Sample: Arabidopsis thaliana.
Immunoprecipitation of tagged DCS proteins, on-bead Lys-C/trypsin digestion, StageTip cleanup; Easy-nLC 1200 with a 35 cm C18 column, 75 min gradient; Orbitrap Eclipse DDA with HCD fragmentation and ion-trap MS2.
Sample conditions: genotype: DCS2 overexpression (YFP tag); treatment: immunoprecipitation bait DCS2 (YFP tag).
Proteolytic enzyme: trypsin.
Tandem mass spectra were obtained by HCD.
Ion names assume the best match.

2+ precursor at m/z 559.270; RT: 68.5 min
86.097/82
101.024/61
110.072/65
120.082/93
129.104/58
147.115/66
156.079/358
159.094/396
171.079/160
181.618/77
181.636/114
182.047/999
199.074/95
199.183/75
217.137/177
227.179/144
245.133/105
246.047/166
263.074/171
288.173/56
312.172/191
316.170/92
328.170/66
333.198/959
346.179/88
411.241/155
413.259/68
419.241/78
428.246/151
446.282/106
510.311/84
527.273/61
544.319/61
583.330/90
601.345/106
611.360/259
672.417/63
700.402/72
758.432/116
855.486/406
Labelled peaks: y8 = 855.49, y1 = 156.08, y6 = 611.36, y3 = 312.17, b2 = 263.07, y4 = 411.24, y8 2+ = 428.25, y7 = 758.43, internal PFTVVG = 601.35, b2-CH4SO = 199.07, imm(F) = 120.08, internal PFT = 346.18, y5 = 510.31, y8-H2O 2+ = 419.24, internal PFT-H2O = 328.17, imm(H) = 110.07, internal PFTVV = 544.32
Best candidate: DM(+15.99)PFTVVGVH, probability 99%
Chemical formula: C50H76N12O15S
Monoisotopic mass: 1116.5274 Da
Backbone bonds with an ion: 7 of 9
Residues whose order the peaks leave open: D1-M2, G8-V9